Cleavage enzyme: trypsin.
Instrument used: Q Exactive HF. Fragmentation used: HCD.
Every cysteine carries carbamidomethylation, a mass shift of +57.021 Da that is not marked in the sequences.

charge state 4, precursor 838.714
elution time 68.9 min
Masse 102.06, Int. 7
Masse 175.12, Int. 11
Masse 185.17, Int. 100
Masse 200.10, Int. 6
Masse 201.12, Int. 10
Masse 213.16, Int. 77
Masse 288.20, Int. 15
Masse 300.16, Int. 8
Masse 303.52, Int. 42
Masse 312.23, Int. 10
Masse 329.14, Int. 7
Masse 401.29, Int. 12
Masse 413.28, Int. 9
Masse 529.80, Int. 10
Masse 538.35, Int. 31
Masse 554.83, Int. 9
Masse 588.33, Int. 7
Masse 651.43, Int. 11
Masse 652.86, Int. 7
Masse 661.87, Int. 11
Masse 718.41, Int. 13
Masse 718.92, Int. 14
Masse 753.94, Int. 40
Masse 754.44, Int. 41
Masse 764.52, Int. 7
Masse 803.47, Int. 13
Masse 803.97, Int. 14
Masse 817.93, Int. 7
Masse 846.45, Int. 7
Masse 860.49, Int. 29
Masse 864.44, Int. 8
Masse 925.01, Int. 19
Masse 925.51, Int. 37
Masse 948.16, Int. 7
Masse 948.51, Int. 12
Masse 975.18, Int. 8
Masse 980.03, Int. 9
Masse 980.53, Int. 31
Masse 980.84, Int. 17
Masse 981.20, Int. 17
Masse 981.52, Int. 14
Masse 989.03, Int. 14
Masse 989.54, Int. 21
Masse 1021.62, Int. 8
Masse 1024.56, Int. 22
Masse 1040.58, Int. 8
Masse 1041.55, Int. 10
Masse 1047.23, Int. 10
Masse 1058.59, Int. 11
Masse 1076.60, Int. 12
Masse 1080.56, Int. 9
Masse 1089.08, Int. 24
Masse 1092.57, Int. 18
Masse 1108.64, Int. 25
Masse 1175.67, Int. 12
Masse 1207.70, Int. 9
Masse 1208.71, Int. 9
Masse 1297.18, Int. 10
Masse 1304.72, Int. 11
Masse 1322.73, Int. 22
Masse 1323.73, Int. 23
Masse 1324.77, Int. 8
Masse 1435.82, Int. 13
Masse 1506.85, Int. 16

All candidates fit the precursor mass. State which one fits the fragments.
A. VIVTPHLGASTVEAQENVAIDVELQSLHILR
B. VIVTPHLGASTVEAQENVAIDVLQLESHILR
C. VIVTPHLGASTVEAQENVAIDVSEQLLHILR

Selected: C, VIVTPHLGASTVEAQENVAIDVSEQLLHILR. The b and y ions that match come to 31 for A, 30 for B and 33 for C.

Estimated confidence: 99%
Assignments:
102.06 → immonium E
175.12 → y1
185.17 → a2
200.10 → int(AQ)
201.12 → int(VT)
213.16 → b2
288.20 → y2
300.16 → int(VEA)
312.23 → b3
401.29 → y3
413.28 → b4
529.80 → b11-H2O(2+)
538.35 → y4
554.83 → y9(2+)
588.33 → b12(2+)
651.43 → y5
652.86 → b13(2+)
661.87 → y11(2+)
718.41 → y12(2+)
718.92 → y12(2+) iso1
753.94 → y13(2+)
754.44 → y13(2+) iso1
764.52 → y6
803.47 → y14(2+)
803.97 → y14(2+) iso1
860.49 → y15(2+)
925.01 → y16(2+)
925.51 → y16(2+) iso1
948.16 → y26(3+)
980.03 → y17-H2O(2+)
980.53 → y27(3+)
989.03 → y17(2+)
989.54 → y17(2+) iso1
1021.62 → y8
1024.56 → y18(2+)
1047.23 → y29(3+)
1058.59 → b11-H2O
1076.60 → b11
1080.56 → y19-NH3(2+)
1089.08 → y19(2+)
1108.64 → y9
1175.67 → b12
1207.70 → y10
1208.71 → y10 iso1
1304.72 → b13
1322.73 → y11
1323.73 → y11 iso1
1435.82 → y12
1506.85 → y13